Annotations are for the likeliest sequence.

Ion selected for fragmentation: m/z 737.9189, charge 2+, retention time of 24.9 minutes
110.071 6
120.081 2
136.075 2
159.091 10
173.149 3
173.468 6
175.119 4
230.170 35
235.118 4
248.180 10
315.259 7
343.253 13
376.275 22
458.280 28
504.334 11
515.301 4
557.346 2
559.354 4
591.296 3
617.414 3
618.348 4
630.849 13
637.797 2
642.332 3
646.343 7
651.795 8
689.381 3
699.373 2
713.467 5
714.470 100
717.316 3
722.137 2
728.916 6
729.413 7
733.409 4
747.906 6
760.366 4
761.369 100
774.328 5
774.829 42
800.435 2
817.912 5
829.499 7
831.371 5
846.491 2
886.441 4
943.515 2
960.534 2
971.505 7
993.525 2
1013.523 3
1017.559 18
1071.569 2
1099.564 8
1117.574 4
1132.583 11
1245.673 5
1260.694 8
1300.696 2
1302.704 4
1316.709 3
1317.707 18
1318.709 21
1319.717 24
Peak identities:
376.275 → y1 +K(tmt)
504.334 → y2 +Q
617.414 → y3 +L
714.470 → y4 +P
829.499 → y5 +D
960.534 → y6 +M
1017.559 → y7 +G
1132.583 → y8 +D
343.253 → b1 +(tmt)-L
458.280 → b2 +D
515.301 → b3 +G
646.343 → b4 +M
761.369 → b5 +D
971.505 → b7 +PL
1099.564 → b8 +Q
943.515 → y6-NH3
315.259 → a1
618.348 → a4
1071.569 → a8
728.916 → precursor-H2O²⁺
729.413 → precursor-NH3²⁺
230.170 → whole tag
Candidates, best first:
* (tmt)-LDGMDPLQK(tmt) (prob. 99%)
Mods: a TMT 6/10/11-plex tag on the N-terminus and a TMT 6/10/11-plex tag on K9 | Backbone bonds with an ion: 8 of 8 | Taxon: Chaetomium thermophilum

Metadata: Species of origin: Thermochaetoides thermophila. Sample conditions: strain: CGMCC 3.17990; material: mycelium; medium: CCM medium; time: 3 days growth; temperature: 30, 50 and 55 °C mixed in one TMT set; fraction: 1. Proteins were proteolysed with trypsin. Instrument: Q Exactive Plus (fragmentation by HCD).